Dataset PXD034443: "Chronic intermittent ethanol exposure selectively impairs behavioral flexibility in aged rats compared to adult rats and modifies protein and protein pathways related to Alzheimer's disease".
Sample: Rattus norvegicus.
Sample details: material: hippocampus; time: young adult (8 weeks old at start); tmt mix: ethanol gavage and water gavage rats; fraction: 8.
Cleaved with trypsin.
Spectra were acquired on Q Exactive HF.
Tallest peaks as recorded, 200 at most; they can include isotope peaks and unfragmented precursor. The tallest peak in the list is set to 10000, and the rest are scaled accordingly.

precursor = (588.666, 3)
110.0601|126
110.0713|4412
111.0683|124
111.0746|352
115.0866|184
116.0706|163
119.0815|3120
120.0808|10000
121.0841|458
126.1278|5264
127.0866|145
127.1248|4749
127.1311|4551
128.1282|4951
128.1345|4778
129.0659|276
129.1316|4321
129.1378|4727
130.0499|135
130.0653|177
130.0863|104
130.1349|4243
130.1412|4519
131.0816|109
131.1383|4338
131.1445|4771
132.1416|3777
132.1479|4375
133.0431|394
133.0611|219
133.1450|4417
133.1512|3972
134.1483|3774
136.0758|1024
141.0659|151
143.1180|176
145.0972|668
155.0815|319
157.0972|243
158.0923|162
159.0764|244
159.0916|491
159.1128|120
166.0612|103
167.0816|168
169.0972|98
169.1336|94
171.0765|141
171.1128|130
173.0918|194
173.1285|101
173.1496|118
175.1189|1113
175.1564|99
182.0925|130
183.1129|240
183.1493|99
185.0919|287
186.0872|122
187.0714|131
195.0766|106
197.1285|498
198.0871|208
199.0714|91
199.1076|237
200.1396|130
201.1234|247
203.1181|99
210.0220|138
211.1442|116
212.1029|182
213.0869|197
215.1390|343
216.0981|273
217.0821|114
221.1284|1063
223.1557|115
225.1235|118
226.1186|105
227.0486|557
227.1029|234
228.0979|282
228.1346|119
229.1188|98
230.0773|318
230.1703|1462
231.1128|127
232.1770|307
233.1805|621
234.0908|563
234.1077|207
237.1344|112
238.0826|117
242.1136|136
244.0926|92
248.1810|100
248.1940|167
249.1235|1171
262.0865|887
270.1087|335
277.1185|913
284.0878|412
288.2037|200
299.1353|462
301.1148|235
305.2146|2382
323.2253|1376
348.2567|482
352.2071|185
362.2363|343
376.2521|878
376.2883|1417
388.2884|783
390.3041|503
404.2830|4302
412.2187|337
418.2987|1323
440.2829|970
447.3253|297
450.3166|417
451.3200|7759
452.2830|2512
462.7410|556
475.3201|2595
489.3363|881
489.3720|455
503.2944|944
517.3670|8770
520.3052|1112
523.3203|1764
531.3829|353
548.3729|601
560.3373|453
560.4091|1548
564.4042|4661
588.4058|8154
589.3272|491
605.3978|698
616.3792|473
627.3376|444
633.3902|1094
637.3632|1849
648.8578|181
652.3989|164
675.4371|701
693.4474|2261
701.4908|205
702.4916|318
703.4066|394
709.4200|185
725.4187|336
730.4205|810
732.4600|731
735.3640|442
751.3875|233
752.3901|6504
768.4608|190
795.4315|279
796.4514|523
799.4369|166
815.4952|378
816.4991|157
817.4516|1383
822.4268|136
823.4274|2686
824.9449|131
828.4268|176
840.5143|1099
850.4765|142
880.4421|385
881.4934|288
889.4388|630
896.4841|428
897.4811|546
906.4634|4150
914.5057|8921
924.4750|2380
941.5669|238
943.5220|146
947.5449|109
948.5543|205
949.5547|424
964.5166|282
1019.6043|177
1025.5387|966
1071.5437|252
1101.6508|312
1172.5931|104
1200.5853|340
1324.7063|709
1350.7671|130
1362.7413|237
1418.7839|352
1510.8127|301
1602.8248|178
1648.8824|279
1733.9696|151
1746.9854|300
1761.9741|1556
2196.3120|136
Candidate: (tmtpro)-FANDATFEIK(tmtpro)
Certainty: confident, 99%
PTMs: a TMTpro tag on the N-terminus and a TMTpro tag on K10
Matched intensity: 56%
Measured neutral mass: 1762.976 Da
Cleavage: one end was not made by the enzyme
Fragment assignments: 120.0808 (immonium F), 121.0841 (immonium F 13C), 126.1278 (tag reporter), 127.1248 (tag reporter), 127.1311 (tag reporter), 128.1282 (tag reporter), 128.1345 (tag reporter), 129.1316 (tag reporter), 129.1378 (tag reporter), 130.1349 (tag reporter), 130.1412 (tag reporter), 131.1383 (tag reporter), 131.1445 (tag reporter), 132.1416 (tag reporter), 132.1479 (tag reporter), 133.1450 (tag reporter), 133.1512 (tag reporter), 134.1483 (tag reporter), 301.1148 (int(AND)), 305.2146 (intact tag), 451.3200 (y1), 452.2830 (b1), 523.3203 (b2), 564.4042 (y2), 637.3632 (b3), 675.4371 (y3-18), 693.4474 (y3), 735.3640 (b4-17), 752.3901 (b4), 795.4315 (a5), 823.4274 (b5), 840.5143 (y4), 896.4841 (a6), 906.4634 (b6-18), 924.4750 (b6), 941.5669 (y5), 1071.5437 (b7), 1172.5931 (a8), 1200.5853 (b8)